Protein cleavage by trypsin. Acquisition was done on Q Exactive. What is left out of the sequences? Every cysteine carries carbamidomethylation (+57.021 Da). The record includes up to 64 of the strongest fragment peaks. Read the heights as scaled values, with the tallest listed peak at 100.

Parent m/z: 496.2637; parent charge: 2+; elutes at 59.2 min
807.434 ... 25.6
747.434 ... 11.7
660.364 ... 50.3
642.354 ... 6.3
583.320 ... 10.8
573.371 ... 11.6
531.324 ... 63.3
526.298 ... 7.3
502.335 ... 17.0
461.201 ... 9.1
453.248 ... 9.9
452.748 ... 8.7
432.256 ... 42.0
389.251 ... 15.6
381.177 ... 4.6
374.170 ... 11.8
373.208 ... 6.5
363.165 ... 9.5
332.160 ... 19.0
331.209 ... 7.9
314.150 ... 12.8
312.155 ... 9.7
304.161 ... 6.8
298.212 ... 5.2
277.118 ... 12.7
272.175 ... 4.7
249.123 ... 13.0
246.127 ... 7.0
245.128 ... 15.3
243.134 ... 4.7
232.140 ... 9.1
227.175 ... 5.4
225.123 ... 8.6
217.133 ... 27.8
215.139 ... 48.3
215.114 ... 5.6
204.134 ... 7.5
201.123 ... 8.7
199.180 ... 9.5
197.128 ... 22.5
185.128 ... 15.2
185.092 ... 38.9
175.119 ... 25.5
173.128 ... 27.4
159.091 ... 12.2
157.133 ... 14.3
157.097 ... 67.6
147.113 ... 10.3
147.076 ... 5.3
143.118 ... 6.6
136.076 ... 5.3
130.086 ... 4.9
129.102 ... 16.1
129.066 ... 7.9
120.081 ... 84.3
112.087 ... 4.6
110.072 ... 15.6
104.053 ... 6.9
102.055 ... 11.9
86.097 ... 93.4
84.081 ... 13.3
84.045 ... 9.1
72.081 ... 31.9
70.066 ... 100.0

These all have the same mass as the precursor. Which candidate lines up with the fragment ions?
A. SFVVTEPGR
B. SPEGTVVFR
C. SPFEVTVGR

Which one? C, SPFEVTVGR.

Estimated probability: 99%
Marked peaks:
70.066  immonium P
120.081  immonium F
157.097  a2
531.324  y5
660.364  y6
432.256  y4
185.092  b2
72.081  immonium V
217.133  int PF-CO
173.128  int VT-CO
807.434  y7
175.119  y1
332.160  b3
245.128  int PF
249.123  int FE-CO
314.150  b3-H2O
277.118  int FE
102.055  immonium E
374.170  int PFE
453.248  y8++ isotope
461.201  b4
232.140  y2
84.045  immonium E-H2O
201.123  int VT
452.748  y8++
331.209  y3
642.354  y6-H2O
215.114  y2-NH3
112.087  immonium R-NH3
Likely interfering peptide: ELSSALTIR/2 at m/z 495.28, with b2 243.134, y3 389.251, y4 502.335, y5 573.371, y7 747.434